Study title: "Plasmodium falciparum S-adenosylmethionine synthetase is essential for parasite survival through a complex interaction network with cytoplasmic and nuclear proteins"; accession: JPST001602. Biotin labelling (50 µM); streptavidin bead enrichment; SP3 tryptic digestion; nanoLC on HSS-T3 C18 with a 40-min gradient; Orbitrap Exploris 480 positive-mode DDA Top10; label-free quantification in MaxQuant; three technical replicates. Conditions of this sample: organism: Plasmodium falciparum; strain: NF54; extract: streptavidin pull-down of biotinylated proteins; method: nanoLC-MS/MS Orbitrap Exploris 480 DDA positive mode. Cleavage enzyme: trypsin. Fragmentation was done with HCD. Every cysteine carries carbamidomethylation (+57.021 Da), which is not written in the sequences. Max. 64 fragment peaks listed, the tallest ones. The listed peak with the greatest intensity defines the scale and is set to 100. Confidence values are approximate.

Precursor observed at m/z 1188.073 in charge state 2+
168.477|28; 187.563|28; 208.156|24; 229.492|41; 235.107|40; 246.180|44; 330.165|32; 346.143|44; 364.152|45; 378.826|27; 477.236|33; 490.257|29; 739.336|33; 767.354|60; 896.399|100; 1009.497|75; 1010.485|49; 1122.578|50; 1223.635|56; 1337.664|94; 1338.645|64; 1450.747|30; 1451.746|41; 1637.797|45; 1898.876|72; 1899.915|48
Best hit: FSELFDDALNTLIENYEDVK, confident, 99%
Elemental formula: C107H159N23O38
Cleavages seen: 13 of 19
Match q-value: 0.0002
Measured neutral mass: 2374.131 Da
Residues whose order the peaks leave open: F1-S2, F5-D6, D7-A8, N15-Y16, E17-D18, V19-K20
Peaks accounted for:
168.477|28 [?]; 187.563|28 [?]; 208.156|24 [?]; 229.492|41 [?]; 235.107|40 [b2]; 246.180|44 [y2]; 330.165|32 [int(SEL)]; 346.143|44 [b3-H2O]; 364.152|45 [b3]; 378.826|27 [?]; 477.236|33 [b4]; 490.257|29 [y4]; 739.336|33 [b6]; 767.354|60 [y6]; 896.399|100 [y7]; 1009.497|75 [y8]; 1010.485|49 [?]; 1122.578|50 [y9]; 1223.635|56 [y10]; 1337.664|94 [y11]; 1338.645|64 [?]; 1450.747|30 [y12]; 1451.746|41 [y12 iso1]; 1637.797|45 [?]; 1898.876|72 [y16]; 1899.915|48 [?]